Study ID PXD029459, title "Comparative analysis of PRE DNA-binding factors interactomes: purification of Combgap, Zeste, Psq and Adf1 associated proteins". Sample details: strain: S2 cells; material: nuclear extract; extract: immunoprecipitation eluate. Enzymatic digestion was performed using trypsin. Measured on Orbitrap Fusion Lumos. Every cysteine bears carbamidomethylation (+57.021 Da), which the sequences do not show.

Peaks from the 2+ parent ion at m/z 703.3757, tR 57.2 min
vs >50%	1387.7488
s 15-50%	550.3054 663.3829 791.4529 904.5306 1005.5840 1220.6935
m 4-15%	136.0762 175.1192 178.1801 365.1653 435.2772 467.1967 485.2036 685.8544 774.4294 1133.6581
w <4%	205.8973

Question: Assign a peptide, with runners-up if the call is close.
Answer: QGSQTLQIDFLR - 99%

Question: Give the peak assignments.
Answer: y1 (175.1192); y3 (435.2772); b5-17 (485.2036); y4 (550.3054); y5 (663.3829); y6-17 (774.4294); y6 (791.4529); y7 (904.5306); y8 (1005.5840); y9 (1133.6581); y10 (1220.6935)